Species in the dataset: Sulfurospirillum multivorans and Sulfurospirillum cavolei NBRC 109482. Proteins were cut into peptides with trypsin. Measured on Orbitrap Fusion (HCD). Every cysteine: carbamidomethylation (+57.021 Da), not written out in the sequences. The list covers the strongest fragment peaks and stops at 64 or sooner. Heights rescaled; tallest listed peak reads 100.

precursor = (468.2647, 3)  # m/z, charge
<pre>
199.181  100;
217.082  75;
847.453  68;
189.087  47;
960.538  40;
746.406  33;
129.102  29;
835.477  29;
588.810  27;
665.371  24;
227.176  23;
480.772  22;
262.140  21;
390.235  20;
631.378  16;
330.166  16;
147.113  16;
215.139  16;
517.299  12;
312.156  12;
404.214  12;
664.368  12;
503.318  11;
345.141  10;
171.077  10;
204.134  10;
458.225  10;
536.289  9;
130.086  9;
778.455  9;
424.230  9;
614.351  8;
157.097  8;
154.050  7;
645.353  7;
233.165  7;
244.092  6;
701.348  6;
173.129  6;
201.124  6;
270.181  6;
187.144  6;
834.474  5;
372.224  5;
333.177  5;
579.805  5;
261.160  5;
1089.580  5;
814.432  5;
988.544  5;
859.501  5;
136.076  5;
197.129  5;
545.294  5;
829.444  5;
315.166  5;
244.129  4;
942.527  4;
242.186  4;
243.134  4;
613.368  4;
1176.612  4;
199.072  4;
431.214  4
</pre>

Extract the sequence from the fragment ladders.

For the precursor at m/z 468.2647 in charge state 3+, the neutral mass is 1401.772 Da.

y ions: C-terminus first, starting mass water plus a proton (19.018):
y1 147.113: +128.095 = K
y2 262.140: +115.027 = D
y3 390.235: +128.095 = K
y4 503.318: +113.083 = L/I
y5 631.378: +128.060 = Q
y6 746.406: +115.028 = D
y7 847.453: +101.047 = T
y8 960.538: +113.085 = L/I
y9 1089.580: +129.042 = E
y10 1176.612: +87.032 = S
Spacing between the final y ion and MH+: 226.17 = a gap consistent with L/I + L/I

That gives [226.17 Da]SELTDQLKDK; these steps do not settle the rest. L stands for leucine or isoleucine, which have the same mass.

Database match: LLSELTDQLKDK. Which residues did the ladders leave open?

- LL: calculated 226.168, observed 226.17
The whole peptide comes to 1401.772 Da, against 1401.772 measured.

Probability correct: 99%
Fragment assignments:
y1-H2O	129.10
y1-NH3	130.09
y1	147.11
LS-CO internal	173.13
LT-CO internal	187.14
SE-CO internal	189.09
LT-H2O internal	197.13
SE-H2O internal	199.07
a2	199.18
LS internal	201.12
LT internal	215.14
SE internal	217.08
b2	227.18
LK internal	242.19
EL internal	243.13
DQ internal	244.09
y2-H2O	244.13
y2	262.14
LSE-H2O internal	312.16
LSE internal	330.17
TDQ internal	345.14
y3-H2O	372.22
y3	390.24
y7(2+)	424.23
SELT internal	431.21
LTDQ internal	458.23
y8(2+)	480.77
y4	503.32
y9-H2O(2+)	536.29
y9(2+)	545.29
y10-H2O(2+)	579.81
y10(2+)	588.81
y5-H2O	613.37
y5-NH3	614.35
y5	631.38
y11(2+)	645.35
y6	746.41
y7-H2O	829.44
y7	847.45
y8-H2O	942.53
y8	960.54
y9	1089.58
y10	1176.61